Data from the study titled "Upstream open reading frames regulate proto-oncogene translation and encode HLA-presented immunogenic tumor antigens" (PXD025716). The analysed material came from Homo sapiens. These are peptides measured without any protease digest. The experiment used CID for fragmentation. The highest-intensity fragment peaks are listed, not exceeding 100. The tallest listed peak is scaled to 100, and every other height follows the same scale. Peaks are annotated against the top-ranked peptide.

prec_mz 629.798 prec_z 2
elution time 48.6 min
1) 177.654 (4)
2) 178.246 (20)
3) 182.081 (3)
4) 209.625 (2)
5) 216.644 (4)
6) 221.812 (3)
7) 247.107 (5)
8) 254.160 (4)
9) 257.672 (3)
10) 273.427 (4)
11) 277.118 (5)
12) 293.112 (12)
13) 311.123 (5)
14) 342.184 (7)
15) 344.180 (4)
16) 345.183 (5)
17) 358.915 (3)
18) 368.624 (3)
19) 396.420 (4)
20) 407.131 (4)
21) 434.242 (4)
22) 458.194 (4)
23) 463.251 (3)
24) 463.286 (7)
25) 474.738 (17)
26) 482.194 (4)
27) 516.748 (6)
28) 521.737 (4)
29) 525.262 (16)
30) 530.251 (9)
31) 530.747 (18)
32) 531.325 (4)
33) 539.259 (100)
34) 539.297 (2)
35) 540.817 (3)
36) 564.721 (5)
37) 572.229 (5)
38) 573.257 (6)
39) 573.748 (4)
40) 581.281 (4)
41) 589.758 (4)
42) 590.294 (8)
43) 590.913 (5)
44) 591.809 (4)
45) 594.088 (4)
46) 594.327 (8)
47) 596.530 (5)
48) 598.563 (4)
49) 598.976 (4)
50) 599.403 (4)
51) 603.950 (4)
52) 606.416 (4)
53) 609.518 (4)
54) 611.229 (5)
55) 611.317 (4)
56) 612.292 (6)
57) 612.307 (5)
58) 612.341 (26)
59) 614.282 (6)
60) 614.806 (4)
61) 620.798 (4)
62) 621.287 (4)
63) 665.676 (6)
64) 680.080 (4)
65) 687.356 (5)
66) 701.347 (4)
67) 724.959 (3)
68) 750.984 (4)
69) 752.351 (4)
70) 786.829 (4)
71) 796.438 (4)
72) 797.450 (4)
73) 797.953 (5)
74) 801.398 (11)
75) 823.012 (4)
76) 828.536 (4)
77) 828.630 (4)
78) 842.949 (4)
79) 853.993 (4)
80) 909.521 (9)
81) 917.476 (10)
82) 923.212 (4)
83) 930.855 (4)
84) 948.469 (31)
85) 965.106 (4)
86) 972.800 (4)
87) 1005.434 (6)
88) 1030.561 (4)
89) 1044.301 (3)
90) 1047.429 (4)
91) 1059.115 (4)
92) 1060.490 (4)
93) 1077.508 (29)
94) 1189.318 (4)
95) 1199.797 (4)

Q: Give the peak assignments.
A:
- y1 +Y, 182.08
- y2 +E, 311.12
- y3 +F, 458.19
- y4 +N, 572.23
- y9, 1005.43
- b2 +RP, 254.16
- b7, 687.36
- b7^2, 344.18
- b8 +N, 801.40
- b9 +F, 948.47
- b9^2, 474.74
- b10 +E, 1077.51
- b10^2, 539.26
- y2-H2O, 293.11
- b10-NH3, 1060.49
- b10-H2O^2, 530.25
- b10-NH3^2, 530.75
- parent-H2O^2, 620.80
- parent-NH3^2, 621.29
- int. FE, 277.12

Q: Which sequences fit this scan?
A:
- RPFASGANFEY	99%

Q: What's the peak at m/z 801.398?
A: The ion at m/z 801.398 is b8, corresponding to the first 8 residues (RPFASGAN), charge 1+.

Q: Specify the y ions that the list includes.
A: y1, y2, y3, y4 and y9.